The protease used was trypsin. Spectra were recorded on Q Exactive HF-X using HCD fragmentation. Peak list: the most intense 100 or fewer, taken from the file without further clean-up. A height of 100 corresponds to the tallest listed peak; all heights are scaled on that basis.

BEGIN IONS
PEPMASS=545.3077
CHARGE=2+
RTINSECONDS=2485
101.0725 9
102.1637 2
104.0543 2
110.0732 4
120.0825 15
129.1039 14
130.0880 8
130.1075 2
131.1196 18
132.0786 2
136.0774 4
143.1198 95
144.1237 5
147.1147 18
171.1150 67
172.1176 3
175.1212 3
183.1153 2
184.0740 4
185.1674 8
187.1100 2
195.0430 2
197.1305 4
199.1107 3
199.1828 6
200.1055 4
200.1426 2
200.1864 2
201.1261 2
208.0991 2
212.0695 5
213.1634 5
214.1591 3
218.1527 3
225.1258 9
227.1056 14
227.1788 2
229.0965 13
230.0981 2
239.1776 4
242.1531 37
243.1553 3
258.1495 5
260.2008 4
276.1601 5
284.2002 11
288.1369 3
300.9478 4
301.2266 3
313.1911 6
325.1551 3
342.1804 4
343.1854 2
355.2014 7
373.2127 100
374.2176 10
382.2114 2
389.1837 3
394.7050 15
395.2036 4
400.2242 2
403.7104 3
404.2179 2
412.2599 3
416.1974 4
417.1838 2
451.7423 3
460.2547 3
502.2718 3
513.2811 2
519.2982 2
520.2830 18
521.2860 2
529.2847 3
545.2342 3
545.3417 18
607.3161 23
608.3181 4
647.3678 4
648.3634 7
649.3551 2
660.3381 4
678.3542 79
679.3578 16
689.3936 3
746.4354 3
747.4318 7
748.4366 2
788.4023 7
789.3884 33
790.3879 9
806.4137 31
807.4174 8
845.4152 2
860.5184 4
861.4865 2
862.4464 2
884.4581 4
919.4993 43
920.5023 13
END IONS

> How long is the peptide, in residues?
Number of residues: 10.

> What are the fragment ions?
{"147.1147": "y1", "276.1601": "y2", "373.2127": "y3", "520.2830": "y4", "607.3161": "y5", "678.3542": "y6", "806.4137": "y7", "403.7104": "y7++", "919.4993": "y8", "460.2547": "y8++", "171.1150": "b2", "284.2002": "b3", "412.2599": "b4", "129.1039": "y1-H2O", "130.0880": "y1-NH3", "258.1495": "y2-H2O", "355.2014": "y3-H2O", "502.2718": "y4-H2O", "660.3381": "y6-H2O", "788.4023": "y7-H2O", "789.3884": "y7-NH3", "394.7050": "y7-H2O++", "451.7423": "y8-NH3++", "143.1198": "a2", "185.1674": "internal VL-CO", "199.1107": "internal PE-CO", "200.1055": "internal QA", "213.1634": "internal VL", "214.1591": "internal LQ-CO", "227.1056": "internal PE", "242.1531": "internal LQ", "313.1911": "internal LQA", "400.2242": "internal LQAS", "101.0725": "imm. Q", "120.0825": "imm. F", "130.1075": "y1-H2O 13C", "144.1237": "a2 13C", "172.1176": "b2 13C", "243.1553": "internal LQ 13C", "374.2176": "y3 13C", "395.2036": "y7-H2O++ 13C", "521.2860": "y4 13C", "608.3181": "y5 13C", "679.3578": "y6 13C", "790.3879": "y7-NH3 13C", "807.4174": "y7 13C", "920.5023": "y8 13C"}

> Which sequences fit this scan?
AVLQASFPEK
Estimated probability: 0.99